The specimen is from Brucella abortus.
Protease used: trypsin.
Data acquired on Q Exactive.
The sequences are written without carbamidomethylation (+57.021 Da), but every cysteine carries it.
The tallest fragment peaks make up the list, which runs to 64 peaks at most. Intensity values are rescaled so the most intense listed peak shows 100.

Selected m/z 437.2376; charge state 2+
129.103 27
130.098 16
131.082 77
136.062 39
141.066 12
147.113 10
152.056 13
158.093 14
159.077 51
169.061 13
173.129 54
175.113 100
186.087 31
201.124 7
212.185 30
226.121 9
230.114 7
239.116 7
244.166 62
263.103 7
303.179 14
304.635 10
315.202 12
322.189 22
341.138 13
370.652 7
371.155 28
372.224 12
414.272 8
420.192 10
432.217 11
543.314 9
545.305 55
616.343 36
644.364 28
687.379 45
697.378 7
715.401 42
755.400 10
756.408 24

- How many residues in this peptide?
  It has 9 residues.

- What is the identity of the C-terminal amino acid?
  K = lysine.

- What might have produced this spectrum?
  #1 SAATEVAPK | secure

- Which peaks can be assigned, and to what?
  129.103  y1-H2O
131.082  a2
141.066  b2-H2O
147.113  y1
159.077  b2
230.114  b3
244.166  y2
315.202  y3
414.272  y4
543.314  y5
644.364  y6
715.401  y7

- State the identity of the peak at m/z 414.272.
  m/z 414.272: y4, the last 4 residues (VAPK), charge 1+.